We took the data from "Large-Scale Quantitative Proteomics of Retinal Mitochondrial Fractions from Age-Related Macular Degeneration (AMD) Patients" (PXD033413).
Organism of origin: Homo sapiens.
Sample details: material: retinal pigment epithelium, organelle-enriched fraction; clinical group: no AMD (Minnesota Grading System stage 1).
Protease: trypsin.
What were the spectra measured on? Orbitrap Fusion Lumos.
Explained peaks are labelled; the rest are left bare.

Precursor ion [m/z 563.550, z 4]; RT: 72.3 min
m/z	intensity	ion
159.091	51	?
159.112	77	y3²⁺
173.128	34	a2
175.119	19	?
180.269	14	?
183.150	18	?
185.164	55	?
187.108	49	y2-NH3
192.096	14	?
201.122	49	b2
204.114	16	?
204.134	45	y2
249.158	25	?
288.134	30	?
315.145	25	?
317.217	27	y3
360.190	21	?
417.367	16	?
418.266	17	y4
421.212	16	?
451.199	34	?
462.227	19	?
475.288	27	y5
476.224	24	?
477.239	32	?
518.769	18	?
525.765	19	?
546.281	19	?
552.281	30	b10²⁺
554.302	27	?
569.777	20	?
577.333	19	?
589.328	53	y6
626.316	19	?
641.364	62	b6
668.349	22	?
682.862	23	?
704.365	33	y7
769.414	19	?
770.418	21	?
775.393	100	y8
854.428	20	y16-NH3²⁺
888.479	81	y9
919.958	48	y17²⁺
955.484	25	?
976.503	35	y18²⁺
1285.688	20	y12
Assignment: LSVLNNSHTHFILADNGTLGK, almost certain, 99%
Modified residues: none; Intensity explained: 54%; Bonds covered: 14 of 20; Species: Homo sapiens; Precursor neutral mass: 2250.171 Da